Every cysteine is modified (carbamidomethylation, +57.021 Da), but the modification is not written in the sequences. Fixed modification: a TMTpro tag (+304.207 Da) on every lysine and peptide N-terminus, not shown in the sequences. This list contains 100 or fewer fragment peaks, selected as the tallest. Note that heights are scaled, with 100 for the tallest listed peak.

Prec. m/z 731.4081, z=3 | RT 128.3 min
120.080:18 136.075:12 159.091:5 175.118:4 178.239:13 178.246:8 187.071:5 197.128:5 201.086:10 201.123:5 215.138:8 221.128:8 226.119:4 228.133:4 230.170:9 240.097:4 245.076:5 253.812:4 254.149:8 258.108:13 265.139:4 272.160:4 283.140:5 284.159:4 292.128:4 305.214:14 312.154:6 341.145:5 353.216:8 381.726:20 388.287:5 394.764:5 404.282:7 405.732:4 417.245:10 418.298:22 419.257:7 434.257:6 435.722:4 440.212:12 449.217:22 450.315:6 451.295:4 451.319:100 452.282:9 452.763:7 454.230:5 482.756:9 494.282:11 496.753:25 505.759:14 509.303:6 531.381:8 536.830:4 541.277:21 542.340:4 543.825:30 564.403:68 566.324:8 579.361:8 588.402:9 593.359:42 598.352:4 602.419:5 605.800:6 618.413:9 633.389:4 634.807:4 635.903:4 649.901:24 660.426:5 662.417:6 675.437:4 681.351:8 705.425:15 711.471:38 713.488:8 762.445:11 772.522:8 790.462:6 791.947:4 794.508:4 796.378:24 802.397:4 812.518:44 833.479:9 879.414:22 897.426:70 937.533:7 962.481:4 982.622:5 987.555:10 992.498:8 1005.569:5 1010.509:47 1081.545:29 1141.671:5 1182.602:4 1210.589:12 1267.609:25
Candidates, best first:
1) NFDDTIAEGITFIK [0.99]
Formula: C88[13C]14H160N18[15N]4O30 | Error: +0.1 ppm | Intensity explained: 49% | Bonds covered: 13 of 13 | Precursor neutral mass: 2191.202 Da | Specificity: one end was not made by the enzyme | Order taken from the database: none
Explained peaks:
mz,ion
451.319,y1
564.403,y2
711.471,y3
812.518,y4
982.622,y6
419.257,b1
566.324,b2
681.351,b3
796.378,b4
897.426,b5
1010.509,b6
1081.545,b7
1210.589,b8
1267.609,b9
794.508,y4-18
879.414,b5-18
992.498,b6-18
187.071,internal EG
197.128,internal TI-18
201.086,internal AE
215.138,internal TI
240.097,internal AEG-18
254.149,internal GIT-18
258.108,internal AEG
272.160,internal GIT
120.080,Imm-F
305.214,tag ion

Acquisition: The material is from Homo sapiens. Cell pellets lysed in NP-40 buffer with protease and phosphatase inhibitors; 50 µg protein trypsin-digested, TMTpro labelled, fractionated, and analysed on an Orbitrap Fusion Lumos with MS2 acquisition. Digestion enzyme: trypsin. Acquisition details: instrument Orbitrap Fusion Lumos, fragmentation HCD.